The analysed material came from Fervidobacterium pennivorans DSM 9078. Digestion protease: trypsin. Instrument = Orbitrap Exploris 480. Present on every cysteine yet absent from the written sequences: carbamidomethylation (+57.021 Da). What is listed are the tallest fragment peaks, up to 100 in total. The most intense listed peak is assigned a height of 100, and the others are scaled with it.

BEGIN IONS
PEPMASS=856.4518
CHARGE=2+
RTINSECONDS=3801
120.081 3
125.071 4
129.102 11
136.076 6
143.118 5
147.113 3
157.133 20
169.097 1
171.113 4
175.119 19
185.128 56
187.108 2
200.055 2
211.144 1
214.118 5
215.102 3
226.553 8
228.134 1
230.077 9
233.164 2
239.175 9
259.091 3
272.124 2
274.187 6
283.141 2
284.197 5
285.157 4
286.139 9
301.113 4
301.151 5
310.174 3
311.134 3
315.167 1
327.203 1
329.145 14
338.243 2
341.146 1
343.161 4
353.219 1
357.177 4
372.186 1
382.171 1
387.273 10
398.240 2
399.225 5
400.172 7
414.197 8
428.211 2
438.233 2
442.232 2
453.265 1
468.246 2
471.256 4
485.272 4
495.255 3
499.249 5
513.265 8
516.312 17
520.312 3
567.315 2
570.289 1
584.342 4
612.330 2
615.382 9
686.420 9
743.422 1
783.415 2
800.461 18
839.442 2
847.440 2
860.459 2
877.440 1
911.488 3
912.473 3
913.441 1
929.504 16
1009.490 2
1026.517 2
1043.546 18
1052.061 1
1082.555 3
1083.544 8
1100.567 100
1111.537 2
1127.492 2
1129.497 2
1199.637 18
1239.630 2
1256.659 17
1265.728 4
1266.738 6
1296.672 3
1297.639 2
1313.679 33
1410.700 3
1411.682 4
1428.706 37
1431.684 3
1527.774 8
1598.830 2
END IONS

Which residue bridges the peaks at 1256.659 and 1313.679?
The peaks are 57.020 apart, matching glycine (G) with residue mass 57.021.

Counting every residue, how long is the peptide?
Residues: 17.

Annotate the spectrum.
y10 at 1100.57, b2 at 185.13, y14 at 1428.71, y13 at 1313.68, a2 at 157.13, y1 at 175.12, y7 at 800.46, y11 at 1199.64, y9 at 1043.55, y4 at 516.31, y12 at 1256.66, y8 at 929.50, int. VDGG at 329.15, y3 at 387.27, y6 at 686.42, int. DGG at 230.08, y5 at 615.38, int. AVD at 286.14, y10-NH3 at 1083.54, y15 at 1527.77, int. ENAV at 414.20, b6 at 513.27, y2 at 274.19, int. GGV at 214.12, int. AV-CO at 143.12, b3 at 284.20, b4 at 399.23, y14-NH3 at 1411.68, int. AV at 171.11, int. AVDG at 343.16, int. GNE at 301.11, int. NAV at 285.16, a7 at 584.34, a6 at 485.27, y8-H2O at 911.49, b6-H2O at 495.26, int. VD at 215.10, y8-NH3 at 912.47, y14-H2O at 1410.70, y10-H2O at 1082.56, y9-NH3 at 1026.52, y12-NH3 at 1239.63, b5-H2O at 438.23, int. VDG at 272.12, b7 at 612.33, p-H2O++ at 847.44, int. VD-CO at 187.11

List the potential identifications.
IAVDGGVGNENAVELVR - secure, 99%

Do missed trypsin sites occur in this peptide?
No missed cleavages.

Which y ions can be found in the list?
y1, y2, y3, y4, y5, y6, y7, y8, y9, y10, y11, y12, y13, y14 and y15.